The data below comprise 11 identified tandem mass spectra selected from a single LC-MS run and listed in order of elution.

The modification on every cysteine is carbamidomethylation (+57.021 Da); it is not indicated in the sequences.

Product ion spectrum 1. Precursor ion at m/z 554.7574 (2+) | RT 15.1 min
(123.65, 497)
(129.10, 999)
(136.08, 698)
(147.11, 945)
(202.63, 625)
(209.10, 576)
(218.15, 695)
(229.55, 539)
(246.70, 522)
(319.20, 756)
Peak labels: y1-H2O = 129.10, imm. Y = 136.08, y1 = 147.11, b2 = 209.10, y2 = 218.15, y3 = 319.20
Likeliest peptide: HADTAMYTAK
Match confidence: highly likely, 90%
Matched intensity: 68% | Backbone bonds with an ion: 4 of 9 | Order taken from the database: H1-A2, D3-Y7

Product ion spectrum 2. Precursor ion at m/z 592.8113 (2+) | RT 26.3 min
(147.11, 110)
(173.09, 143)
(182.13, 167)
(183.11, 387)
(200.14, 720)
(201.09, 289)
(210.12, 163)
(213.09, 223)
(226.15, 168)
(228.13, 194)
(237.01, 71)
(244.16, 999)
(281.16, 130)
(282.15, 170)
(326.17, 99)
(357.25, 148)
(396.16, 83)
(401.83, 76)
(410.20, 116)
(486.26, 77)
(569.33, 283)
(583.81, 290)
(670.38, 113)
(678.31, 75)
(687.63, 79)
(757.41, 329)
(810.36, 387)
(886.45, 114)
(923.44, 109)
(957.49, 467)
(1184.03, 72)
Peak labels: y1 = 147.11, internal AE-CO = 173.09, a2 = 200.14, internal AE = 201.09, b2-H2O = 210.12, internal PD = 213.09, y2-H2O = 226.15, b2 = 228.13, y2 = 244.16, b3-H2O = 281.16, b3-NH3 = 282.15, internal PDI = 326.17, y3 = 357.25, b4-H2O = 410.20, y5 = 569.33, prec-H2O++ = 583.81, y6 = 670.38, y7 = 757.41, b8-H2O = 810.36, y8 = 886.45, b9-H2O = 923.44, y9 = 957.49
Likeliest peptide: QVAESTPDIPK
Match confidence: almost certain, 99%
Matched intensity: 84% | Backbone bonds with an ion: 8 of 10 | Order taken from the database: Q1-V2, P7-D8

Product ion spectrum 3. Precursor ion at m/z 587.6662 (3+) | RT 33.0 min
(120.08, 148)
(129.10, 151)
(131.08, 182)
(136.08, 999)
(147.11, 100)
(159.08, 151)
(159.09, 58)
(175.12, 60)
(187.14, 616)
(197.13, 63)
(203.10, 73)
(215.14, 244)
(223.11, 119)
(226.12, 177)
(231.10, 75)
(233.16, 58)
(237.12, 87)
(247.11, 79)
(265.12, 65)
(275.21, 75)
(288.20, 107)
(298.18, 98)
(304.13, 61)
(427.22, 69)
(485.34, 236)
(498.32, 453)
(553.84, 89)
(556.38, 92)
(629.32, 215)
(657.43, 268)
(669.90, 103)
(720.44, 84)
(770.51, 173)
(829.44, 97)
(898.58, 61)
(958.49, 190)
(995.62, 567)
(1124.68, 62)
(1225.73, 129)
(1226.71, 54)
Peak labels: y1-H2O = 129.10, a2 = 131.08, imm. Y = 136.08, y1 = 147.11, b2 = 159.08, internal TL-CO = 187.14, internal TL-H2O = 197.13, internal TE-CO = 203.10, internal TL = 215.14, internal PQ = 226.12, internal TE = 231.10, internal YT-CO = 237.12, internal YT-H2O = 247.11, internal YT = 265.12, y2 = 275.21, b3-H2O = 304.13, y4 = 485.34, y9++ = 498.32, y10-H2O++ = 553.84, y5 = 556.38, y6 = 657.43, y12++ = 669.90, y13++ = 720.44, y7 = 770.51, y8 = 898.58, y9 = 995.62, y10 = 1124.68, y11 = 1225.73
Likeliest peptide: ASYTLTEPQLTAPLKK
Match confidence: almost certain, 99%
Matched intensity: 81% | Backbone bonds with an ion: 13 of 15 | Order taken from the database: A1-S2, P13-L14

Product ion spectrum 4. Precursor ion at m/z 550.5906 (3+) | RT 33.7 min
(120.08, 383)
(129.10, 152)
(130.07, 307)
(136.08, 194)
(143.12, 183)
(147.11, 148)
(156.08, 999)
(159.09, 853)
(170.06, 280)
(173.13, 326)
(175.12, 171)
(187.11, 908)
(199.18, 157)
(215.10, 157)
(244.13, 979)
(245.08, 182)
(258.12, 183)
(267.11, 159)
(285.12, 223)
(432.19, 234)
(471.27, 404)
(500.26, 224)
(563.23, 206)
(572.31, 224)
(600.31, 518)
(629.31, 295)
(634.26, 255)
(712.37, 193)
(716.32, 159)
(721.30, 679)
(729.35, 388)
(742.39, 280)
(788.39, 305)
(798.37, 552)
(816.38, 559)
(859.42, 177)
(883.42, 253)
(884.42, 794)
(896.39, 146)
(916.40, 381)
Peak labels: imm. F = 120.08, y1 = 156.08, y2-H2O = 267.11, y2 = 285.12, y3 = 432.19, b4 = 471.27, y4 = 563.23, a5 = 572.31, b5 = 600.31, y5 = 634.26, y6 = 721.30, b6 = 729.35, a7 = 788.39, b7-H2O = 798.37, b7 = 816.38
Likeliest peptide: RISNEESISAMFEH
Match confidence: almost certain, 99%
Matched intensity: 43% | Backbone bonds with an ion: 10 of 13 | Order taken from the database: R1-N4

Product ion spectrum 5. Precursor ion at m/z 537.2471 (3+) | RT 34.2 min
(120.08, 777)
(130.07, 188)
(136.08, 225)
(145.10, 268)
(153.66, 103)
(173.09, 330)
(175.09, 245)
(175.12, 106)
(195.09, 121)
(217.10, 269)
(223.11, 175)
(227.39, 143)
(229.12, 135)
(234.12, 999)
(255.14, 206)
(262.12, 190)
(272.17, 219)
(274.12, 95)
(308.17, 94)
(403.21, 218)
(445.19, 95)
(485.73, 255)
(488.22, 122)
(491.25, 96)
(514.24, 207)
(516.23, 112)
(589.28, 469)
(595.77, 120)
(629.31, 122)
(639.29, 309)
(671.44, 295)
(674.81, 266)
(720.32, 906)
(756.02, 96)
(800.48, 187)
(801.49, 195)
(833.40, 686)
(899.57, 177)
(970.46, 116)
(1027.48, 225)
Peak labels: imm. F = 120.08, imm. Y = 136.08, y1 = 175.12, internal GH = 195.09, a2 = 234.12, y2-NH3 = 255.14, b2 = 262.12, y2 = 272.17, internal GHL = 308.17, y3 = 403.21, internal SYGH = 445.19, y8++ = 485.73, y9++ = 514.24, y5 = 589.28, y10++ = 595.77, y11++ = 639.29, y12++ = 674.81, y6 = 720.32, y7 = 833.40, y8 = 970.46, y9 = 1027.48
Likeliest peptide: NFASYGHLMGEMPR
Match confidence: almost certain, 99%
Matched intensity: 67% | Backbone bonds with an ion: 11 of 13 | Order taken from the database: N1-F2, G10-E11

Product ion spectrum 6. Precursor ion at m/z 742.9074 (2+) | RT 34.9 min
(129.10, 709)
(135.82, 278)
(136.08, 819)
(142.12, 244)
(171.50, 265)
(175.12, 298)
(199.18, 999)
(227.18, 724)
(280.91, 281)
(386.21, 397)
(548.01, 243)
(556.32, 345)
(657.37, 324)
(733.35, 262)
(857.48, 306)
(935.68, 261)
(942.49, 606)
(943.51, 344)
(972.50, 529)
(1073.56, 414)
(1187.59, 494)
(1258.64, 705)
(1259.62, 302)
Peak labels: y1 = 175.12, a2 = 199.18, b2 = 227.18, y3 = 386.21, y5 = 556.32, y6 = 657.37, y8 = 857.48, y9 = 972.50, y10 = 1073.56, y11 = 1187.59, y12 = 1258.64
Likeliest peptide: ILANTDSITGLPNR
Match confidence: almost certain, 99%
Matched intensity: 55% | Backbone bonds with an ion: 9 of 13 | Order taken from the database: S7-I8, G10-L11, P12-N13

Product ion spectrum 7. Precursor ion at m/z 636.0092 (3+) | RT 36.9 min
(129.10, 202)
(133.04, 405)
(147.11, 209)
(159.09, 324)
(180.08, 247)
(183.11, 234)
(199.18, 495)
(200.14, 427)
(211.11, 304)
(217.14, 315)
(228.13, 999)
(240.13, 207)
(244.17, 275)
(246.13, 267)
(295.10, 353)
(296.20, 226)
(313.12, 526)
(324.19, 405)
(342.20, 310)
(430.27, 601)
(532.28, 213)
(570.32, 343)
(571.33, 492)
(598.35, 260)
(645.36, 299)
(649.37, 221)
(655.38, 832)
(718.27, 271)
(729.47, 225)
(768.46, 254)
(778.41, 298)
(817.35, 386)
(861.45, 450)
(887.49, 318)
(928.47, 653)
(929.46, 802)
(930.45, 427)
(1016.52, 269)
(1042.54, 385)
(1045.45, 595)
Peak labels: y1-H2O = 129.10, imm. C(cam) = 133.04, y1 = 147.11, y4 = 430.27, y6 = 598.35, b6 = 649.37, y7 = 655.38, y8 = 768.46, b7 = 778.41, b8-H2O = 861.45, y9 = 928.47
Likeliest peptide: HVLLADETVCIGPAPSVK
Match confidence: highly likely, 90%
Matched intensity: 29% | Backbone bonds with an ion: 8 of 17 | Order taken from the database: H1-D6, T8-V9, P13-A14, P15-V17

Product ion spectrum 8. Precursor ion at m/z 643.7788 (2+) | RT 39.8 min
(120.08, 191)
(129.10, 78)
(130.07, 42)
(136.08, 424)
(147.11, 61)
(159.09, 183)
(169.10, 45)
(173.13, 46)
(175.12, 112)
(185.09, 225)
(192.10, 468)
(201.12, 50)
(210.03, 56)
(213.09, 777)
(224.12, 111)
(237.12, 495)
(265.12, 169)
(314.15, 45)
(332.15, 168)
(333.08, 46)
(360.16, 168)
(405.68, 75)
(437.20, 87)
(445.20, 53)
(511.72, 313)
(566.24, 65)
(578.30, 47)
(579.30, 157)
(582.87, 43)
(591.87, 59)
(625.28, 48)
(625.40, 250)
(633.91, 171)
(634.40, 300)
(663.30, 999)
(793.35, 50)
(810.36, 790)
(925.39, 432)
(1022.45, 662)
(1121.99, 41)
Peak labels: imm. F = 120.08, imm. Y = 136.08, y1 = 175.12, internal PD-CO = 185.09, internal PD = 213.09, a2 = 237.12, b2 = 265.12, y5++ = 332.15, internal PDF = 360.16, y6++ = 405.68, y3 = 437.20, y8++ = 511.72, y4 = 566.24, y5 = 663.30, y6 = 810.36, y7 = 925.39, y8 = 1022.45
Likeliest peptide: YTPDFPEMMR
Match confidence: almost certain, 99%
Matched intensity: 72% | Backbone bonds with an ion: 7 of 9 | Order taken from the database: Y1-T2

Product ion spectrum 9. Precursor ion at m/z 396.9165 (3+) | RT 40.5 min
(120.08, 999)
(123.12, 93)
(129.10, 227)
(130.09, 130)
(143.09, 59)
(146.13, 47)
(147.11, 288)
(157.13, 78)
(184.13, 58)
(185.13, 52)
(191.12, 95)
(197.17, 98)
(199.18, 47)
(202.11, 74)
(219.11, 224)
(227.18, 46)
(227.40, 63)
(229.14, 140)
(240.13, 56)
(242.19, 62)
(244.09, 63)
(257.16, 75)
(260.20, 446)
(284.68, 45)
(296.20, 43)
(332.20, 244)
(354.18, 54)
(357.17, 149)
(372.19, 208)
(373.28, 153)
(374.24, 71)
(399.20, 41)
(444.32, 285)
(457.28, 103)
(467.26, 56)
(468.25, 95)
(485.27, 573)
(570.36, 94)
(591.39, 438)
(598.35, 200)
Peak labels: b2-H2O++ = 120.08, y1-H2O = 129.10, y1-NH3 = 130.09, y1 = 147.11, internal AI-CO = 157.13, internal AI = 185.13, internal FA-CO = 191.12, internal II-CO = 199.18, internal FA = 219.11, internal II = 227.18, b2-NH3 = 240.13, y2-H2O = 242.19, internal QD = 244.09, b2 = 257.16, y2 = 260.20, y5++ = 296.20, internal IFA = 332.20, b3-H2O = 354.18, b3 = 372.19, y3 = 373.28, y4 = 444.32, a4 = 457.28, b4-H2O = 467.26, b4-NH3 = 468.25, b4 = 485.27, a5 = 570.36, y5 = 591.39, b5 = 598.35
Likeliest peptide: KQDIIFAILK
Match confidence: almost certain, 99%
Matched intensity: 85% | Backbone bonds with an ion: 8 of 9 | Order taken from the database: K1-Q2

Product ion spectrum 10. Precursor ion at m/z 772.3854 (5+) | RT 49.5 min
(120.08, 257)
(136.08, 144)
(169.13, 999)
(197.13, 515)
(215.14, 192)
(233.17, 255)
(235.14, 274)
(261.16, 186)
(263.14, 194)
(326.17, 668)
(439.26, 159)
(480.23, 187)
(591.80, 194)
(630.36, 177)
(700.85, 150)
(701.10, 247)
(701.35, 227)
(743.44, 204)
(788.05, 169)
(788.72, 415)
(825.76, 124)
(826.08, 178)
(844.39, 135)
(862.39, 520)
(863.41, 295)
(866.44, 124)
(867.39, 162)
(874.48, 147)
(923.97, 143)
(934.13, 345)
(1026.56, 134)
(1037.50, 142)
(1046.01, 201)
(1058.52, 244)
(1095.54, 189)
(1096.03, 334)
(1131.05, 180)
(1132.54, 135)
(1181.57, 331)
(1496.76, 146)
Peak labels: imm. F = 120.08, internal PV-CO = 169.13, internal PV = 197.13, internal IT = 215.14, a2 = 233.17, b2 = 261.16, internal PVE = 326.17, y11++ = 591.80, y6 = 630.36, y7 = 743.44, y22+++ = 788.05, y23+++ = 825.76, b8-H2O = 844.39, b8 = 862.39, y16++ = 866.44, y8 = 874.48, y17++ = 923.97, y26+++ = 934.13, y19-NH3++ = 1037.50, y19++ = 1046.01, b10 = 1058.52, y20++ = 1095.54, y20++ M+1 = 1096.03, y21++ = 1131.05, b21++ = 1132.54, y22++ = 1181.57, b14 = 1496.76
Likeliest peptide: FLAETDQGPVPVEITAVEDDHVVVDGNHMLAGQNLK
Match confidence: highly likely, 90%
Matched intensity: 72% | Backbone bonds with an ion: 15 of 35 | Order taken from the database: F1-L2, A3-G8, P9-V10, P11-E13, E18-D19, V22-D25, G26-H28, A31-K36

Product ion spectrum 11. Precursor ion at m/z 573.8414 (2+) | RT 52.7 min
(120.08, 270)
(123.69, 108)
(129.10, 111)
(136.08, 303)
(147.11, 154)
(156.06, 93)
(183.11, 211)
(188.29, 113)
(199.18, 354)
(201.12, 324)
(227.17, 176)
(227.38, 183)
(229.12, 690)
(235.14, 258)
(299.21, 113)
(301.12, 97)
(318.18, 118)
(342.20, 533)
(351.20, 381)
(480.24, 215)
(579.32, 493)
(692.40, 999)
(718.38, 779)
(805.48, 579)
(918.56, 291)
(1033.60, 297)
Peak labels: imm. F = 120.08, y1-H2O = 129.10, y1 = 147.11, internal LI-CO = 199.18, a2 = 201.12, internal LI = 227.17, b2 = 229.12, b3 = 342.20, y3 = 351.20, y4 = 480.24, y5 = 579.32, y6 = 692.40, y7 = 805.48, y8 = 918.56, y9 = 1033.60
Likeliest peptide: LDLILVEGFK
Match confidence: almost certain, 99%
Matched intensity: 71% | Backbone bonds with an ion: 8 of 9 | Order taken from the database: G8-F9

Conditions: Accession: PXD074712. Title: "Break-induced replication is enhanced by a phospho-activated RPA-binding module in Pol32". Species in the dataset: Escherichia coli and Saccharomyces cerevisiae. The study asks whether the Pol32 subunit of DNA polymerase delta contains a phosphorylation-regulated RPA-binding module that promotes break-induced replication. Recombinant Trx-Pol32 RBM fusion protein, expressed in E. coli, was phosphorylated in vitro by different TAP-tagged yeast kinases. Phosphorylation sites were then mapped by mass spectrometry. Conditions of this sample: material: recombinant Trx-Pol32 RBM (aa 248-264) fusion protein expressed in E. coli; treatment: in vitro kinase reaction with TAP-tagged Rim11. The protease here was trypsin. Measured on Orbitrap Exploris 480 (HCD).